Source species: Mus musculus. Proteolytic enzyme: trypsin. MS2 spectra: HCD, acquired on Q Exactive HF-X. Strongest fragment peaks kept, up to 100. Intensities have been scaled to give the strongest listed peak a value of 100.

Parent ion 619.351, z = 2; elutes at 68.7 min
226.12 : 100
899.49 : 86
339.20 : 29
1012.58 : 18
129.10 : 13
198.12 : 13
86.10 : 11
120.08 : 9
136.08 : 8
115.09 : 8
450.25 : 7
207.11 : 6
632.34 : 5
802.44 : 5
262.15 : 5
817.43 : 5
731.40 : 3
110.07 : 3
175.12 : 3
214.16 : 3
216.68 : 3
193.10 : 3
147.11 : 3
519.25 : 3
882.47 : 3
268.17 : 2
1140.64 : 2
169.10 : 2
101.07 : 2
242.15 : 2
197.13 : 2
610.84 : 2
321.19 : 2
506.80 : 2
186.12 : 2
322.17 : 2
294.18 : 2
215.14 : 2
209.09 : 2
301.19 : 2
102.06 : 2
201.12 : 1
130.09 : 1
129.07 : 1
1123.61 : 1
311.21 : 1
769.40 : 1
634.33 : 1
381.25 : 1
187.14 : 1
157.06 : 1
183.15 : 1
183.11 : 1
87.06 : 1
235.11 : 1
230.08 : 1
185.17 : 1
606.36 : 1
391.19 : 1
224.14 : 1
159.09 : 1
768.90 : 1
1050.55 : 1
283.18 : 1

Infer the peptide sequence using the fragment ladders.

The 2+ precursor ion, m/z 619.351, has neutral mass 1236.687 Da.

Series: y; read from: C-terminus; start: water plus a proton (19.018):
y1 175.12: +156.10 = R
y2 262.15: +87.03 = S
y3 391.19: +129.04 = E
y4 519.25: +128.06 = Q
y5 632.34: +113.09 = L/I
y6 731.40: +99.06 = V
y7 802.44: +71.04 = A
y8 899.49: +97.05 = P
y9 1012.58: +113.09 = L/I
y10 1140.64: +128.06 = Q
Beyond the last y ion, up to the whole peptide (MH+): 97.05 = P

b-ion ladder, read starting at the N-terminus, from a single proton (1.007):
b2 226.12: +225.11 = a gap that fits P + Q (order open)
b3 339.20: +113.08 = L/I
b? 606.36: +267.16 = a gap of unknown composition

Spectrum assigned to PQLPAVLQESR (calc. 1236.683 Da). The ladders do not distinguish L from I.

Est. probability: 99%
Peaks accounted for:
imm(L/I) 86.10
imm(Q) 101.07
imm(E) 102.06
internal-PA 169.10
y1 175.12
a2 198.12
b2-NH3 209.09
internal-QL-CO 214.16
b2 226.12
internal-QL 242.15
y2 262.15
internal-PAV 268.17
a3 311.21
b3-H2O 321.19
b3-NH3 322.17
b3 339.20
internal-LPAV 381.25
y3 391.19
y8²⁺ 450.25
y9²⁺ 506.80
y4 519.25
b6 606.36
y5 632.34
y6 731.40
y7 802.44
y8-NH3 882.47
y8 899.49
y9 1012.58
y10-NH3 1123.61
y10 1140.64